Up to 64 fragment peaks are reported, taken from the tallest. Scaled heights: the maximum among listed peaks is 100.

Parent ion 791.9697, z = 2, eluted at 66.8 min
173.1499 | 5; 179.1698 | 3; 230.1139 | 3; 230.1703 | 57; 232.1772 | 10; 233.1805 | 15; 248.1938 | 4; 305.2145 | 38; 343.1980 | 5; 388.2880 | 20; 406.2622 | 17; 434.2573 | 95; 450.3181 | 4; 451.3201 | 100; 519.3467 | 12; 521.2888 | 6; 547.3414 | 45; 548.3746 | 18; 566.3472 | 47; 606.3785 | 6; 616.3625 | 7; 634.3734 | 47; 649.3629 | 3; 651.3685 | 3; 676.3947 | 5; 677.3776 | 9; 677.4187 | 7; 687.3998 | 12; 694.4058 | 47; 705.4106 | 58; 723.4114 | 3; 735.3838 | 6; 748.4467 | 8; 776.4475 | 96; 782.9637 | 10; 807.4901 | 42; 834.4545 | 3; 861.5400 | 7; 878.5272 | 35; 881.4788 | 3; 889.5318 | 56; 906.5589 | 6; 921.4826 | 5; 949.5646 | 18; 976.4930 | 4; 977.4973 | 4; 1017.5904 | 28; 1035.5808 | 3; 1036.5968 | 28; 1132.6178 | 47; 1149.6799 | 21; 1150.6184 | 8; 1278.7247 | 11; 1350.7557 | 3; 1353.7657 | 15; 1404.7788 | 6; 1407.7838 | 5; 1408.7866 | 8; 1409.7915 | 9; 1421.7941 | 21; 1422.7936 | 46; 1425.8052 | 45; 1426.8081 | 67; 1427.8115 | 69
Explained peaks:
451.3201,y1
566.3472,y2
694.4058,y3
807.4901,y4
878.5272,y5
949.5646,y6
1036.5968,y7
1149.6799,y8
434.2573,b1
547.3414,b2
634.3734,b3
705.4106,b4
776.4475,b5
889.5318,b6
1017.5904,b7
1132.6178,b8
676.3947,y3-H2O
677.3776,y3-NH3
616.3625,b3-H2O
687.3998,b4-H2O
406.2622,a1
519.3467,a2
606.3785,a3
677.4187,a4
861.5400,a6
782.9637,precursor-H2O²⁺
230.1139,internal SAA
343.1980,internal LSAA
305.2145,intact tag
Top hit: (tmtpro)-ELSAALQDK(tmtpro)
Confidence in the match: 0.99
Modifications: a TMTpro tag on the N-terminus and a TMTpro tag on K9
Precursor mass error: +1.6 ppm
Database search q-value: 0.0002
Protein: Nuclear mitotic apparatus protein 1 (NUMA1, Q14980)
Taxon: Homo sapiens
Order taken from the database: none

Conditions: Sample conditions: organism: Homo sapiens; influenza A virus; strain: A549; material: cells; fraction: F14. Protein cleavage by trypsin. Fragmentation | HCD.